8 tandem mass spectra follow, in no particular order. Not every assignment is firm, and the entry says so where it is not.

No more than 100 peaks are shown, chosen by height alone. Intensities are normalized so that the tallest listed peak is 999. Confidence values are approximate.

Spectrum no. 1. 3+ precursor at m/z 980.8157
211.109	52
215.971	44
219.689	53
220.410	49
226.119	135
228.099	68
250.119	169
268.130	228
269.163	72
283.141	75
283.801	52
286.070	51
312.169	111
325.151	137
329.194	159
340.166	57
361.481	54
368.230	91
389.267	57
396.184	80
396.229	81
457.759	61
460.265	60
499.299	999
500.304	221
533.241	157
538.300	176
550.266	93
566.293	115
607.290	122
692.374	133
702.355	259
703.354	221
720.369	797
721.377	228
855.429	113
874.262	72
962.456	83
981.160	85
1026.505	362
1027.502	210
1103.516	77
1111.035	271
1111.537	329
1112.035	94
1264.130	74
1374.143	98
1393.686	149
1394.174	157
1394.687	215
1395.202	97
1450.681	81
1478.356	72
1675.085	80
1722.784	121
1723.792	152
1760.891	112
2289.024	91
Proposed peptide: GPP(+15.99)GPQGLPGLAGTAGEP(+15.99)GRDGNPGSDGLPGR
Confidence: long shot, 25%
Runners-up: GPP(+15.99)GPQGLP(+15.99)GLAGTAGEPGRDGNPGSDGLPGR, long shot, 15%
Fragment matches, taking the likeliest candidate:
internal-PP(+15.99)	211.109
internal-PQ	226.119
b3-H2O	250.119
b3	268.130
internal-GPQ	283.141
y3-NH3	312.169
b4	325.151
y3	329.194
y5	499.299
y5 13C	500.304
b6-NH3	533.241
b6	550.266
internal-P(+15.99)GPQGL	566.293
b7	607.290
a8	692.374
b8-H2O	702.355
b8-H2O 13C	703.354
b8	720.369
b8 13C	721.377
y9	855.429
y11	1026.505
y11 13C	1027.502
y24²⁺	1111.035
y24²⁺ 13C	1111.537
y24²⁺ 13C2	1112.035
y30²⁺	1393.686
y15-NH3	1450.681

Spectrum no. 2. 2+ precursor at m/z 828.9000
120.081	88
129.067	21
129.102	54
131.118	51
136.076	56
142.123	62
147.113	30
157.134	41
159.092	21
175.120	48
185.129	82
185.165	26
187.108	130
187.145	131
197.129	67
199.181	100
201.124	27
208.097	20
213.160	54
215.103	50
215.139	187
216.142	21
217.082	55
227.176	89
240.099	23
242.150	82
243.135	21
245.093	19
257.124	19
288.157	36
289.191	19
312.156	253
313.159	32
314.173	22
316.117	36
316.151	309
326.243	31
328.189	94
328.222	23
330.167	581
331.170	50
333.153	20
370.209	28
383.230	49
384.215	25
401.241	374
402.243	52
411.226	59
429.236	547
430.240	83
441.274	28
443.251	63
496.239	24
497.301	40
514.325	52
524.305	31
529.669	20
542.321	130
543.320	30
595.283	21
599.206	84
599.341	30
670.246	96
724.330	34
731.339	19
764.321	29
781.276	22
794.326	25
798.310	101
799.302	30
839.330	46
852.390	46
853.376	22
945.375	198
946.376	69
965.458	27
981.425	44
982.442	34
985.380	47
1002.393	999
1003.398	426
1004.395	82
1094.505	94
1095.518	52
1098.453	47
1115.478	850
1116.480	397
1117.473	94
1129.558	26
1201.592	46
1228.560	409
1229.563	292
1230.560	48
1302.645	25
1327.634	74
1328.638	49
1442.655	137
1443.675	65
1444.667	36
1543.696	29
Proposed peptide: VDTILEFSQN(+0.98)M(+15.99)NTK
Confidence: long shot, 15%
Runners-up: VDTILEFSQNM(+15.99)N(+0.98)TK, long shot, 10%
Fragment matches, taking the likeliest candidate:
imm(F)	120.081
y1-H2O	129.102
y1	147.113
a2	187.108
b2	215.103
a3	288.157
internal-DTI-H2O	312.156
internal-DTI-H2O 13C	313.159
b3	316.151
internal-TIL	328.222
internal-DTI	330.167
internal-DTI 13C	331.170
a4	401.241
a4 13C	402.243
b4-H2O	411.226
b4	429.236
b4 13C	430.240
internal-DTIL	443.251
a5	514.325
b5-H2O	524.305
b5	542.321
b5 13C	543.320
y9-NH3	1098.453
y9	1115.478
y9 13C	1116.480
y10	1228.560
y10 13C	1229.563
y10 13C2	1230.560

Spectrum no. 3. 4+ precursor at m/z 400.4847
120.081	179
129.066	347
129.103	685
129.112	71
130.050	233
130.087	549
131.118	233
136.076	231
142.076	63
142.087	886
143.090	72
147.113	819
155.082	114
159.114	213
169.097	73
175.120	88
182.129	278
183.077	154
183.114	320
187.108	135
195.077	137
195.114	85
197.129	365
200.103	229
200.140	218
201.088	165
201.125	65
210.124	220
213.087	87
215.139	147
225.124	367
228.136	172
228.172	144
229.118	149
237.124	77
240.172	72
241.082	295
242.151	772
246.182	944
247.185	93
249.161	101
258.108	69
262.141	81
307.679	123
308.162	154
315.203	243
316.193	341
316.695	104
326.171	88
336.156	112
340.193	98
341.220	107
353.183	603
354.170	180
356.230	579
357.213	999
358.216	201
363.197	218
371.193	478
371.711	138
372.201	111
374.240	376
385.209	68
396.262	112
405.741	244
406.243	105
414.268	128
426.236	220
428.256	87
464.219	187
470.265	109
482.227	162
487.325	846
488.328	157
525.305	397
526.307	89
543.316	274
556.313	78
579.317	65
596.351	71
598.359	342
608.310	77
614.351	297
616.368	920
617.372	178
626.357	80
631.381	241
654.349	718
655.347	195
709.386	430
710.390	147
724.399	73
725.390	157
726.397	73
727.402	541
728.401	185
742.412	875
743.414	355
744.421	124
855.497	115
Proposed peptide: K(+58.01)KVEAQLQELQVK
Confidence: likely, 70%
Runners-up: KK(+58.01)VEAQLQELQVK, long shot, 5%
Fragment matches, taking the likeliest candidate:
y1-H2O	129.103
y1-NH3	130.087
y1	147.113
a1	159.114
internal-EA-H2O	183.077
internal-AQ	200.103
internal-QV-CO	200.140
internal-EA	201.088
internal-VE-CO	201.125
internal-QV	228.136
y2-H2O	228.172
internal-VE	229.118
internal-QL	242.151
y2	246.182
y2 13C	247.185
internal-QE	258.108
b5²⁺	307.679
b2	315.203
internal-LQV	341.220
internal-LQE-H2O	353.183
y3-H2O	356.230
y3-NH3	357.213
y3-NH3 13C	358.216
b6-NH3²⁺	363.197
internal-LQE	371.193
b6²⁺	371.711
y3	374.240
b3-H2O	396.262
b3	414.268
b7²⁺	428.256
internal-ELQV	470.265
y4	487.325
y4 13C	488.328
b4-H2O	525.305
b4-H2O 13C	526.307
b4	543.316
y5-H2O	598.359
b5	614.351
y5	616.368
y5 13C	617.372
b6-H2O	724.399
b6-NH3	725.390
b6-NH3 13C	726.397
y6-NH3	727.402
y6-NH3 13C	728.401
b6	742.412
b6 13C	743.414
b6 13C2	744.421
b7	855.497

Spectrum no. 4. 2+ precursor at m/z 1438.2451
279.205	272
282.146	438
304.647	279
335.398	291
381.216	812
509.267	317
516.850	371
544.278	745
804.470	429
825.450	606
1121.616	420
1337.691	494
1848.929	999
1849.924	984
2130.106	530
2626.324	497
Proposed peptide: TTPPSVYPLAPGSAAQTN(+0.98)SMVTLGC(+71.04)LVK
Confidence: toss-up, 60%
Fragment matches:
b3-H2O	282.146
internal-PPSV	381.216
internal-PPSVY	544.278
y7	804.470
y10	1121.616
y12	1337.691
y18	1848.929
y18 13C	1849.924
y21	2130.106

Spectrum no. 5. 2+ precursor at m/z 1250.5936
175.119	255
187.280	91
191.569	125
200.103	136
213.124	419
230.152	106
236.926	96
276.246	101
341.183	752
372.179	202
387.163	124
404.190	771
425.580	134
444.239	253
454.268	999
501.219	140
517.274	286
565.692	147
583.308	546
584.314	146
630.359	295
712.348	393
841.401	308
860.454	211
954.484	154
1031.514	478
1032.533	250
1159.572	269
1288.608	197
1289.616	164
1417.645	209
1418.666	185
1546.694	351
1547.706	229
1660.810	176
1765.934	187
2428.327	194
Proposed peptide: (+27.99)-IAQLEEELEEEQGNTELINDR
Confidence: very likely, 90%
Fragment matches:
y1	175.119
internal-AQ	200.103
b2	213.124
b3	341.183
internal-LEE	372.179
y3-NH3	387.163
y3	404.190
b4	454.268
internal-LEEE	501.219
y4	517.274
b5	583.308
b5 13C	584.314
y5	630.359
b6	712.348
b7	841.401
y7	860.454
b8	954.484
y9	1031.514
y10	1159.572
y11	1288.608
y11 13C	1289.616
y13	1546.694
y13 13C	1547.706

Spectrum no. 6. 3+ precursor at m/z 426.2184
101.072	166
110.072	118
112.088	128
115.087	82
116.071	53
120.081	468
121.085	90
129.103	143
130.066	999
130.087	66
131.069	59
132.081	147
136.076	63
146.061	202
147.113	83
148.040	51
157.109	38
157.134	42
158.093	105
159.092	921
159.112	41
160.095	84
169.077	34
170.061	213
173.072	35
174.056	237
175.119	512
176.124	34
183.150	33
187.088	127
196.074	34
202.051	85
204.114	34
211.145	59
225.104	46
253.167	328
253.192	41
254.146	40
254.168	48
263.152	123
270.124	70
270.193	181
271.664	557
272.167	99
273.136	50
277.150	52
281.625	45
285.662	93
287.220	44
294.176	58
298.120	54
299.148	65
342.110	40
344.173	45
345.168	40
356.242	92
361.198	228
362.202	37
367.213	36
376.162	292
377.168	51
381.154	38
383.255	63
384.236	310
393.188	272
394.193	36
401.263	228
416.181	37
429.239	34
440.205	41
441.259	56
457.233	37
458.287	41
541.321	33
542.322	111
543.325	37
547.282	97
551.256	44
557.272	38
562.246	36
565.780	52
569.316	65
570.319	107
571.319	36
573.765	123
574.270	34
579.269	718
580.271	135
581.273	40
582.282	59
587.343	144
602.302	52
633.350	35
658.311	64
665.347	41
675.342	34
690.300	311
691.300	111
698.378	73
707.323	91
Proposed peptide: LRNWQWW(+31.99)R
Confidence: toss-up, 50%
Runners-up: LRNWQW(+31.99)WR, toss-up, 40%
Fragment matches, taking the likeliest candidate:
imm(Q)	101.072
imm(R-NH3)	112.088
y1-H2O	157.109
y1-NH3	158.093
imm(W)	159.092
imm(W) 13C	160.095
y1	175.119
y1 13C	176.124
b2-NH3	253.167
b2-NH3 13C	254.168
b2	270.193
b4-NH3²⁺	277.150
y3-NH3²⁺	281.625
b4²⁺	285.662
a3	356.242
b3-NH3	367.213
y2-NH3	376.162
y2-NH3 13C	377.168
b3	384.236
y2	393.188
y2 13C	394.193
internal-RNW	457.233
a4	542.322
a4 13C	543.325
y3-NH3	562.246
b4	570.319
b4 13C	571.319
y7-NH3²⁺	573.765
y7-NH3²⁺ 13C	574.270
y3	579.269
y3 13C	580.271
y3 13C2	581.273
y7²⁺	582.282
y4-NH3	690.300
y4-NH3 13C	691.300
b5	698.378
y4	707.323

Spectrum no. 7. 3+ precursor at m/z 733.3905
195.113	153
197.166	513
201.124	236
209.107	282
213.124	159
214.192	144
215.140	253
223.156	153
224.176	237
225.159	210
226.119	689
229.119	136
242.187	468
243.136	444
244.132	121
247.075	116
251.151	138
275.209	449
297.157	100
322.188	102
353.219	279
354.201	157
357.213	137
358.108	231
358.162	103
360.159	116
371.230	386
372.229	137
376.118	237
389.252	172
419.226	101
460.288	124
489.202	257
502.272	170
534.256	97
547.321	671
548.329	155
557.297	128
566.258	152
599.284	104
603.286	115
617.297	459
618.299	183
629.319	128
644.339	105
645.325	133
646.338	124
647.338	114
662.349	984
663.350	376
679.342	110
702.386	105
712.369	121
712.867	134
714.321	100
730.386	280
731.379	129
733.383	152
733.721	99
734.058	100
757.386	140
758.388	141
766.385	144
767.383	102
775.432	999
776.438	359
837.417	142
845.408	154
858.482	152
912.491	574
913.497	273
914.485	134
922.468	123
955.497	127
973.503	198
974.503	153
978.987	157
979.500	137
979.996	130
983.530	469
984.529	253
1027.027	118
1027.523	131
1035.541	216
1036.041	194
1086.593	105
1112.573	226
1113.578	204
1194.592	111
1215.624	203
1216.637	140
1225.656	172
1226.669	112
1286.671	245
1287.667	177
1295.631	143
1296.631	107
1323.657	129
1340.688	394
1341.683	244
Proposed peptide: unknown

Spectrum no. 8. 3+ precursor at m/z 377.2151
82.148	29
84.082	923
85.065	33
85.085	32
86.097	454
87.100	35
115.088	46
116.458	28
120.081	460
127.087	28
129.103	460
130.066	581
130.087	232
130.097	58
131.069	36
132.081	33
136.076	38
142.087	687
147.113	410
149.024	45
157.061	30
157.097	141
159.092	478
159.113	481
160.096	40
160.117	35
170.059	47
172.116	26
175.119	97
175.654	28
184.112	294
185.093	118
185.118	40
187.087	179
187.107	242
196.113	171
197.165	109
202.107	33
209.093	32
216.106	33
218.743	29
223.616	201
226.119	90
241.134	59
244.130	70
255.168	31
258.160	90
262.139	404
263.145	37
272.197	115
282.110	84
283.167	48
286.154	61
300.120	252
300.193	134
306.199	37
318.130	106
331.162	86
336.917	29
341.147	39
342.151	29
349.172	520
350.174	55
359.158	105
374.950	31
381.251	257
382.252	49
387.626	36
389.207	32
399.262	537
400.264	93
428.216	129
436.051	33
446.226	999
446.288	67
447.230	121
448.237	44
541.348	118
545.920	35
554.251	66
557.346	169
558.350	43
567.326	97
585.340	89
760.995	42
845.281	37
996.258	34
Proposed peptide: K(+58.01)LVWVPSDK
Confidence: likely, 75%
Fragment matches:
imm(K-NH3)	84.082
imm(K-NH3) 13C	85.085
imm(L/I)	86.097
imm(L/I) 13C	87.100
y1-H2O	129.103
y1-NH3	130.087
b2-NH3²⁺	142.087
y1	147.113
internal-PS-CO	157.097
imm(W)	159.092
a1	159.113
imm(W) 13C	160.096
a1 13C	160.117
internal-PS	185.093
y4²⁺	223.616
y2-H2O	244.130
internal-VW-CO	258.160
y2	262.139
y2 13C	263.145
a2	272.197
internal-PSD-H2O	282.110
b2-NH3	283.167
internal-VW	286.154
internal-PSD	300.120
b2	300.193
y3-H2O	331.162
y3	349.172
y3 13C	350.174
b3-H2O	381.251
b3-H2O 13C	382.252
b3	399.262
b3 13C	400.264
y4-H2O	428.216
y4	446.226
y4 13C	447.230
y4 13C2	448.237
a4	557.346
a4 13C	558.350
b4-H2O	567.326
b4	585.340

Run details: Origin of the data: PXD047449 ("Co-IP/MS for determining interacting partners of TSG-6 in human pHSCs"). The sample material stems from Homo sapiens. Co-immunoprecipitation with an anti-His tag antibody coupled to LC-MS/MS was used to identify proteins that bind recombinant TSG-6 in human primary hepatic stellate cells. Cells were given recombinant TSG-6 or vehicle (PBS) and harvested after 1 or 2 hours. Proteins were digested with trypsin. The peptide ions were fragmented by HCD; the mass spectrometer was Orbitrap Fusion.